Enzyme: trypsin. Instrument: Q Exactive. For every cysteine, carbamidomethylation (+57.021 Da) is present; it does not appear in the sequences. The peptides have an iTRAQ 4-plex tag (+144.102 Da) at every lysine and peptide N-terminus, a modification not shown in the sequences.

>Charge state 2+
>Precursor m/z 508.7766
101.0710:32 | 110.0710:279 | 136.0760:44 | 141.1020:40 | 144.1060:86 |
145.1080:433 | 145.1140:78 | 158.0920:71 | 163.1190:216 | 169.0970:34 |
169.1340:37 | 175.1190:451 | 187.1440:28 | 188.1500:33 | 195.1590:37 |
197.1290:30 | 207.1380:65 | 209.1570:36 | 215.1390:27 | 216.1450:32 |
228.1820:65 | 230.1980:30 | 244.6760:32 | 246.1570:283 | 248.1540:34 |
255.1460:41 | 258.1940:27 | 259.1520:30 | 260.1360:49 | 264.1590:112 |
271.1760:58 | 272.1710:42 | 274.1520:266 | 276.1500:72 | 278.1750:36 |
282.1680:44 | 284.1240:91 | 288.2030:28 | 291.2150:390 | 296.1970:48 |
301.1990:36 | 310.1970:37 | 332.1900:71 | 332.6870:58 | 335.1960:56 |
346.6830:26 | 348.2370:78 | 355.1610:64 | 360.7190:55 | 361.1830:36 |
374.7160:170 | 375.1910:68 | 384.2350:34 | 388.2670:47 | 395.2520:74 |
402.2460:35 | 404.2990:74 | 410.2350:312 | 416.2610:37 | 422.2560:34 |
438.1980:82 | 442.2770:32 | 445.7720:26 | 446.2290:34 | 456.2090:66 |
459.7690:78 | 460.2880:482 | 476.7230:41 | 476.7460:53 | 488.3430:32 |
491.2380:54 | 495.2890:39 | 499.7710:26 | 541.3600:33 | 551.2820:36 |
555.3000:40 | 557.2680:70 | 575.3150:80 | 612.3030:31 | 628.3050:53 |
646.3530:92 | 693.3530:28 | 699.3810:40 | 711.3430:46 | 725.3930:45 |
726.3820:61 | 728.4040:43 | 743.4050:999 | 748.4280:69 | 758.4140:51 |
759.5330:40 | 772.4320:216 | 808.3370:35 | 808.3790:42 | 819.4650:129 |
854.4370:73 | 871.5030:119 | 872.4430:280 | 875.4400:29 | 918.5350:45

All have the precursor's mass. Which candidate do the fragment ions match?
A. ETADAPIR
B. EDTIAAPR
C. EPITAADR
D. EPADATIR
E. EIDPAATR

Result: D, EPADATIR.

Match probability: 99%
Interpreted peaks: 743.41: y7, 460.29: y4, 175.12: y1, 145.11: intact tag, 246.16: a1, 274.15: b1, 646.35: y6, 284.12: PAD internal, 575.32: y5, 158.09: y1-NH3, 557.27: b4, 456.21: PADAT internal, 355.16: PADA internal, 726.38: y7-NH3, 271.18: y2-NH3, 628.31: b5, 711.34: b6-H2O, 725.39: y7-H2O, 442.28: y4-H2O, 288.20: y2, 499.77: precursor-H2O++